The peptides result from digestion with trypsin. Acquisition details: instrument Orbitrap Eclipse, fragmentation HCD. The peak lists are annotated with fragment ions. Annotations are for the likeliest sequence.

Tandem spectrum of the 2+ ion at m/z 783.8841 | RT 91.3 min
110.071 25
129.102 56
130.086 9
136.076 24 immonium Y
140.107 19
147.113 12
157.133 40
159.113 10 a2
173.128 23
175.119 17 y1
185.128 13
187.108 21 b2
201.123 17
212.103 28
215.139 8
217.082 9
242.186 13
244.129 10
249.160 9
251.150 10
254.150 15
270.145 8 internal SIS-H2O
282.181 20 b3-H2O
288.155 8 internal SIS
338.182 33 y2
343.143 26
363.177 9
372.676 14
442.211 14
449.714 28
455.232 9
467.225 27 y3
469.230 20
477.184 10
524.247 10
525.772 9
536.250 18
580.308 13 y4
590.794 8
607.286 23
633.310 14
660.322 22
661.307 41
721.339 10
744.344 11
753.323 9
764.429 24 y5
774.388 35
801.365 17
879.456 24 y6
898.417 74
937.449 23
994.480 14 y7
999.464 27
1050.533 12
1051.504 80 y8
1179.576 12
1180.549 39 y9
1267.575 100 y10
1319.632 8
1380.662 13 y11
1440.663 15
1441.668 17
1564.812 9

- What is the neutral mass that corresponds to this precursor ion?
  Neutral mass = 2 × (m/z − 1.00728) = 1565.754 Da.

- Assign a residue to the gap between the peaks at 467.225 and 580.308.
  Measured gap 113.083 versus residue mass 113.084: a match to leucine or isoleucine (L/I).

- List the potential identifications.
  * VSISEGDDK[Propionyl]IEYR: 0.90

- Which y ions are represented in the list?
  y1, y2, y3, y4, y5, y6, y7, y8, y9, y10 and y11.

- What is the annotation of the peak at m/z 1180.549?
  m/z 1180.549: y9, the last 9 residues (EGDDKIEYR), charge 1+.

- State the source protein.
  rRNA 2'-O-methyltransferase fibrillarin (FBL, P22087, Homo sapiens), residues 123 to 135.

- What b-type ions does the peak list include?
  b2.